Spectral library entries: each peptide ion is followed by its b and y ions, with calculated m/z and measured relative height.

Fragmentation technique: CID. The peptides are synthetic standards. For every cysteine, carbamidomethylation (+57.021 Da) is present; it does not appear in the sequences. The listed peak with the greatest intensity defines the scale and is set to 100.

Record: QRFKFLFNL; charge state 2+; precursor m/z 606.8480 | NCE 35
246.145	13	y2
285.167	7	b2
354.203	1	b5²⁺
391.234	2	y6²⁺
393.213	10	y3
410.745	6	b6²⁺
432.235	5	b3
464.768	5	y7²⁺
484.279	32	b7²⁺
506.297	11	y4
541.301	100	b8²⁺
560.330	35	b4
653.366	4	y5
707.399	20	b5
781.461	2	y6
820.483	43	b6
928.529	11	y7
967.551	50	b7

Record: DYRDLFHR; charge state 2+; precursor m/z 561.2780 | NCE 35
175.119	2	y1
279.098	1	b2
312.178	1	y2
344.182	1	y5²⁺
422.233	1	y6²⁺
435.199	2	b3
459.246	1	y3
474.222	2	b7²⁺
503.764	100	y7²⁺
550.226	5	b4
572.330	5	y4
663.310	1	b5
687.357	2	y5
810.378	1	b6
843.458	1	y6
947.437	5	b7

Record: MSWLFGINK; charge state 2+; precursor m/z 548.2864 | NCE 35
216.134	1	y4²⁺
219.080	13	b2
261.156	10	y2
374.240	5	y3
405.159	27	b3
431.261	45	y4
439.250	39	y7²⁺
482.766	4	y8²⁺
518.243	36	b4
578.330	100	y5
665.312	17	b5
691.414	51	y6
722.333	5	b6
835.417	13	b7
877.493	71	y7
949.460	5	b8
964.525	32	y8

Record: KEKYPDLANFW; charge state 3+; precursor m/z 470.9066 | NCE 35
205.097	24	y1
258.145	1	b2
275.155	1	b4²⁺
323.682	1	b5²⁺
352.166	4	y2
381.195	2	b6²⁺
386.240	1	b3
437.737	1	b7²⁺
466.208	1	y3
473.256	1	b8²⁺
530.277	10	b9²⁺
537.246	1	y4
549.303	1	b4
603.811	100	b10²⁺
641.809	1	y10²⁺
646.356	1	b5
761.383	1	b6
862.409	1	y7
874.467	1	b7
945.504	1	b8
1059.547	1	b9

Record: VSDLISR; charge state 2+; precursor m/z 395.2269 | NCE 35
175.119	3	y1
187.108	31	b2
262.151	24	y2
302.135	16	b3
302.177	16	y5²⁺
345.693	1	y6²⁺
375.235	44	y3
415.219	16	b4
488.319	19	y4
528.303	12	b5
603.346	100	y5
615.335	2	b6
690.378	36	y6

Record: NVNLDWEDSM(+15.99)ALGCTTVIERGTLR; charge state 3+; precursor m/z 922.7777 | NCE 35
288.203	1	y2
328.162	4	b3
366.212	1	y6²⁺
389.251	1	y3
422.754	1	y7²⁺
441.246	6	b4
446.272	1	y4
472.288	1	y8²⁺
522.812	3	y9²⁺
556.273	5	b5
573.336	2	y10²⁺
602.373	1	y5
653.351	3	y11²⁺
681.862	23	y12²⁺
731.416	2	y6
738.404	5	y13²⁺
742.352	10	b6
773.922	5	y14²⁺
844.500	2	y7
847.440	8	y15²⁺
871.394	8	b7
890.956	20	y16²⁺
943.568	1	y8
948.469	34	y17²⁺
986.421	3	b8
1012.991	46	y18²⁺
1073.453	3	b9
1106.030	57	y19²⁺
1145.664	1	y10
1163.544	100	y20²⁺
1189.541	2	b21²⁺
1220.489	36	b10
1291.526	1	b11
1305.694	2	y11
1326.641	1	y23²⁺
1362.716	1	y12
1404.610	3	b12
1461.631	1	b13
1475.800	1	y13
1546.837	1	y14
1621.662	1	b14
1922.826	1	b17

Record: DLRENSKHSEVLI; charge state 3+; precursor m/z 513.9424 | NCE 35
193.113	1	b3²⁺
229.118	3	b2
245.186	7	y2
314.656	1	b5²⁺
344.254	1	y3
349.198	1	y6²⁺
358.172	1	b6²⁺
385.219	1	b3
413.245	1	y7²⁺
422.220	5	b7²⁺
456.761	2	y8²⁺
473.297	1	y4
490.749	1	b8²⁺
514.262	1	b4
534.265	2	b9²⁺
560.329	1	y5
578.304	1	y10²⁺
598.786	13	b10²⁺
628.305	1	b5
656.354	3	y11²⁺
697.388	4	y6
704.863	100	b12²⁺
712.896	1	y12²⁺
715.337	1	b6
825.483	1	y7
843.432	7	b7
912.515	1	y8
980.491	1	b8
1026.558	1	y9
1067.523	1	b9
1196.565	1	b10